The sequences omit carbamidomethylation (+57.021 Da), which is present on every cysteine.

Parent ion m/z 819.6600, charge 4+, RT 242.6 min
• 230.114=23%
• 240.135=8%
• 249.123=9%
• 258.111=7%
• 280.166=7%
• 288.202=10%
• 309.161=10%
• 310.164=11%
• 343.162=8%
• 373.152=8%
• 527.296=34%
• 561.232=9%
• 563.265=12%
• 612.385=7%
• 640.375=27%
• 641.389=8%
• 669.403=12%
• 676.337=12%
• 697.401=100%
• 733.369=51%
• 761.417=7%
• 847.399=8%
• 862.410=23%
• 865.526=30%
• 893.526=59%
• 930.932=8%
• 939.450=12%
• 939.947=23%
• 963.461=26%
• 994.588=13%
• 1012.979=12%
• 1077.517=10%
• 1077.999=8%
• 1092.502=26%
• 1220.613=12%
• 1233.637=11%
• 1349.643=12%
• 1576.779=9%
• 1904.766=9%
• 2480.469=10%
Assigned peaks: 563.265: y4+, 676.337: y5+ +L, 733.369: y6+ +G, 862.410: y7+ +E, 963.461: y8+ +T, 1092.502: y9+ +E, 1220.613: y10+ +K, 1349.643: y11+ +E, 1576.779: y13+ +NL, 939.450: y15++ +WD, 1012.979: y16++ +F, 527.296: b4+, 640.375: b5+ +L, 697.401: b6+ +G, 893.526: b8+ +PV, 994.588: b9+ +T, 930.932: y15-NH3++, 612.385: a5+, 669.403: a6+, 865.526: a8+, 230.114: internal TQ, 258.111: internal EQ, 343.162: internal DNL, 939.947: y15++ isotope
Possible identities:
- LREQLGPVTQEFWDNLEKETEGLRQEM - 99%
Modified residues: none
Elemental formula: C142H223N39O48S
Mass error: +5.5 ppm
Taxon: Homo sapiens

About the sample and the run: The sample under study is from Homo sapiens. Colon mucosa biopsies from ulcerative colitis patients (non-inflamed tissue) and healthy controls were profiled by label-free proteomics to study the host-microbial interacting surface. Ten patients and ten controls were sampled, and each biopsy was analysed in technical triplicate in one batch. The sample: material: colon mucosa biopsy (sigmoid); clinical group: healthy control; method: nanoLC C18, Q Exactive Plus, positive DDA, label-free. Which fragmentation method? HCD.